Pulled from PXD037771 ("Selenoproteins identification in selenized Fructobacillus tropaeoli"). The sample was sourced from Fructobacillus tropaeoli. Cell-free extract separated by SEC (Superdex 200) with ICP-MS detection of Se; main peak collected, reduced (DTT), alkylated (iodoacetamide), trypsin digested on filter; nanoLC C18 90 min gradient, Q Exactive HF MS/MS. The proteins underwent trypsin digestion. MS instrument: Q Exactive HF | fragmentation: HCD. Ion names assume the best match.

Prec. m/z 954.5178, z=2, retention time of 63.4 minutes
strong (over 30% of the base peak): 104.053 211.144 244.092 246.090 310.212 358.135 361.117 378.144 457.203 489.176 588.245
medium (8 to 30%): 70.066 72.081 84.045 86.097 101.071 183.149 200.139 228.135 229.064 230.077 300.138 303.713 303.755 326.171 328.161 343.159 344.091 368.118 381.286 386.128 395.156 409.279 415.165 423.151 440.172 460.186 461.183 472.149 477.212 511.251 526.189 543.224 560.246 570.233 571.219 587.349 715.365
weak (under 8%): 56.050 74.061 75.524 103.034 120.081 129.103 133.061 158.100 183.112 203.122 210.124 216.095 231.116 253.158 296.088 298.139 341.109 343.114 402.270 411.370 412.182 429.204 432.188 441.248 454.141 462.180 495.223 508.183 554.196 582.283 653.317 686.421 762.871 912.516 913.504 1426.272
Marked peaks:
402.270: y4
587.349: y6
686.421: y7
912.516: y9
246.090: b2
361.117: b3
489.176: b4
588.245: b5
129.103: y1-H2O
229.064: b2-NH3
344.091: b3-NH3
472.149: b4-NH3
570.233: b5-H2O
571.219: b5-NH3
461.183: a4
560.246: a5
310.212: int VPL
326.171: int VPE
328.161: int NAAA
343.159: int DQV
358.135: int NDQ
409.279: int VPLV
457.203: int NDQV
511.251: int PEVNA
70.066: imm(P)
72.081: imm(V)
84.045: imm(E-H2O)
86.097: imm(L/I)
101.071: imm(Q)
104.053: imm(M)
Rank 1: MNDQVPLVVPEVNAAALK [strong, 90%]
Modified residues: none
Chemical formula: C84H142N22O26S
Precursor mass error: +1.3 ppm
Matched intensity: 58%
Bonds covered: 8 of 17
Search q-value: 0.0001
Protein match: Aspartate-semialdehyde dehydrogenase (asd, A0A3F3GXW5)
Neutral mass: 1907.021 Da
Order taken from the database: M1-N2, P6-V9, P10-E11, N13-A14, A15-K18